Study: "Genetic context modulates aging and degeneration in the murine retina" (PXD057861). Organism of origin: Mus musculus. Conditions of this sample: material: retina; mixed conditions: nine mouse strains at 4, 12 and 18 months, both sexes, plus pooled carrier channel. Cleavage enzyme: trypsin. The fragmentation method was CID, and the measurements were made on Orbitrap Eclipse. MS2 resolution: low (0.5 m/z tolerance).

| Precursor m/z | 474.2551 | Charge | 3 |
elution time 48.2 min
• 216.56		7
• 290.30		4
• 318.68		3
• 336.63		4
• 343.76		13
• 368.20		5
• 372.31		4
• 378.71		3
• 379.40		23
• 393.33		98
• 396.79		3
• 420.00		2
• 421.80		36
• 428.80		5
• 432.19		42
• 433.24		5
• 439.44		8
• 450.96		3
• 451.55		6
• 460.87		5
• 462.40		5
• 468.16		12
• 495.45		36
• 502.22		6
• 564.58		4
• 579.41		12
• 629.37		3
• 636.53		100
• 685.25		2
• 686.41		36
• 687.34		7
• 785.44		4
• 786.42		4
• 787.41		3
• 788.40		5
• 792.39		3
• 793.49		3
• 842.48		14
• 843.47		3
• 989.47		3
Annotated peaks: 432.19 = y4; 579.41 = y5 +F; 290.30 = y5²⁺; 636.53 = y6 +G; 318.68 = y6²⁺; 368.20 = y7²⁺ +V; 792.39 = y8 +G; 396.79 = y8²⁺; 629.37 = b4; 686.41 = b5 +G; 343.76 = b5²⁺; 785.44 = b6 +V; 393.33 = b6²⁺; 842.48 = b7 +G; 421.80 = b7²⁺; 989.47 = b8 +F; 495.45 = b8²⁺; 468.16 = prec-H2O³⁺; 433.24 = y4 13C; 687.34 = b5 13C; 843.47 = b7 13C
Best candidate: [+304.2071]-GPP[+15.9949]GGVGFP[+15.9949]GSR
ID confidence: 0.65
Other candidates: something unlisted (prob. 0.35)